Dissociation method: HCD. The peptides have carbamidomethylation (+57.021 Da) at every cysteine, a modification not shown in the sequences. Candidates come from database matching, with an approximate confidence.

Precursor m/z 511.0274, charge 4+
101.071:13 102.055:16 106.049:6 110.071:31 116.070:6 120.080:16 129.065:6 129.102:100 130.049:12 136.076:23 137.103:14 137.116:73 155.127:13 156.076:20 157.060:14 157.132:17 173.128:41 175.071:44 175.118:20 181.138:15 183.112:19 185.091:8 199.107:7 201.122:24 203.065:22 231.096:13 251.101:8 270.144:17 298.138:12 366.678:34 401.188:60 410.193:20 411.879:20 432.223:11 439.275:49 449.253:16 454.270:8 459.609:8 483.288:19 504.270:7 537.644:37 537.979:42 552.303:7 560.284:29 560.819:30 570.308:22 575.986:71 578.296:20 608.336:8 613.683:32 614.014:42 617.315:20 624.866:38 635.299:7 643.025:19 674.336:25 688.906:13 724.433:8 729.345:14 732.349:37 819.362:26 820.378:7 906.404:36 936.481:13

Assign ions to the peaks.
175.118 -> y1 +R, 439.275 -> y7^2, 560.819 -> y9^2 +NE, 624.866 -> y10^2 +K, 688.906 -> y11^2 +K, 459.609 -> y11^3, 724.433 -> y12^2 +A, 483.288 -> y12^3, 537.644 -> y13^3 +Y, 575.986 -> y14^3 +D, 613.683 -> y15^3 +L, 203.065 -> b2 +DS, 552.303 -> y9-17^2, 298.138 -> b3-18, 175.071 -> a2, 102.055 -> imm(E), 110.071 -> imm(H), 136.076 -> imm(Y), 537.979 -> y13^3 13C, 614.014 -> y15^3 13C

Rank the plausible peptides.
DSLDYAKKNEPKHRLAR
Certainty: 99%

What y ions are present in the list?
y1, y7, y9, y10, y11, y12, y13, y14 and y15.

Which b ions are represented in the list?
b2.

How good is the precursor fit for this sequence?
Expected m/z 511.0289; deviation -2.9 ppm.